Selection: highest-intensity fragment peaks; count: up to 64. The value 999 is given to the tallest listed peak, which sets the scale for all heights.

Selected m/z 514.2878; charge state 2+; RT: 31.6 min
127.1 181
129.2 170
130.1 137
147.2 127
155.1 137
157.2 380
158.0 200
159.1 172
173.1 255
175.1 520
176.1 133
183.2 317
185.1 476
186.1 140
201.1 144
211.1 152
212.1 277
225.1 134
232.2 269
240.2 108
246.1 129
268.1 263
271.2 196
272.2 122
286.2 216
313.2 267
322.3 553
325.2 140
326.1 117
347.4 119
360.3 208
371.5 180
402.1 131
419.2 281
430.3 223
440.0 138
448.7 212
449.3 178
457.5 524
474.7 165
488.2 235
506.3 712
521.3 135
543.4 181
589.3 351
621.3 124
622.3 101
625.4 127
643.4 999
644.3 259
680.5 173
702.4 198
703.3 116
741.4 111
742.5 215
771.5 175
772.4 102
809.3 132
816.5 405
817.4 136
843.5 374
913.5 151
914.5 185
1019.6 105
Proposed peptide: LATVHSPFR, 99%
Mods: none
Calculated mass: 1026.5611 Da
Error: -0.0 ppm
Bonds covered: 7 of 8
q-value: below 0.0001
Order taken from the database: P7-F8
Labelled peaks: a2 = 157.2; y1 = 175.1; b2 = 185.1; b3-18 = 268.1; b3 = 286.2; y2 or y5^2 = 322.3; y3 = 419.2; y4-18 = 488.2; y4 = 506.3; y5 = 643.4; y5 M+1 = 644.3; y6 = 742.5; y7 = 843.5; y8 = 914.5

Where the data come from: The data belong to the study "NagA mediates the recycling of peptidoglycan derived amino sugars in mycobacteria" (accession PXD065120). Sample source (organism): Mycolicibacterium smegmatis. Conditions of this sample: material: whole cells; medium: Middlebrook 7H9; time: mid-exponential phase (OD600 0.8); genotype: wild type. The protease used was trypsin. Instrument used: Orbitrap Fusion. Expect fragment mass errors of up to 0.5 m/z.